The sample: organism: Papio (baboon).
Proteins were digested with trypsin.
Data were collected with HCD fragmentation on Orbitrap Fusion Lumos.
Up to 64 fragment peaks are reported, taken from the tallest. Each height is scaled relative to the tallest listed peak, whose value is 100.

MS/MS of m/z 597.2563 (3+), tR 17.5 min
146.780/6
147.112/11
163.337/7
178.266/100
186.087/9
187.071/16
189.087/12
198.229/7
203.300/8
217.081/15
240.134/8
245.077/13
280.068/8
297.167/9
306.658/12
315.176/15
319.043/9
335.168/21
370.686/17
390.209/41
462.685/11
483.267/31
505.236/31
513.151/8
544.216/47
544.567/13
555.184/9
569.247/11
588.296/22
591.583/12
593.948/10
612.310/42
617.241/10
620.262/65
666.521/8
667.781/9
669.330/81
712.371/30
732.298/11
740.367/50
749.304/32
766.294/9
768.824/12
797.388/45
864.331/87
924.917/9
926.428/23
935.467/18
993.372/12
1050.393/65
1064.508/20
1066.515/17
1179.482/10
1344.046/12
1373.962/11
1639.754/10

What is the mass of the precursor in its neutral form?
By the relation M = (m/z − 1.00728) × 3, M is 1788.747 Da.

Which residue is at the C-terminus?
Residue: arginine (R).

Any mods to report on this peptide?
The answer is no.

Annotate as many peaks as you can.
390.209 y4
505.236 y5 +D
620.262 y6 +D
749.304 y7 +E
864.331 y8 +D
993.372 y9 +E
1050.393 y10 +G
315.176 b3 +RAS
483.267 b5 +PA
612.310 b6 +E
306.658 b6^2
669.330 b7 +G
335.168 b7^2
740.367 b8 +A
370.686 b8^2
797.388 b9 +G
926.428 b10 +E
297.167 b3-H2O
712.371 a8
591.583 precursor-NH3^3
186.087 internal GAG
187.071 internal EG
217.081 internal ED-CO
245.077 internal ED

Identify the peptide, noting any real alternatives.
RASPAEGAGEDEDDGASR
Confidence in the match: very strong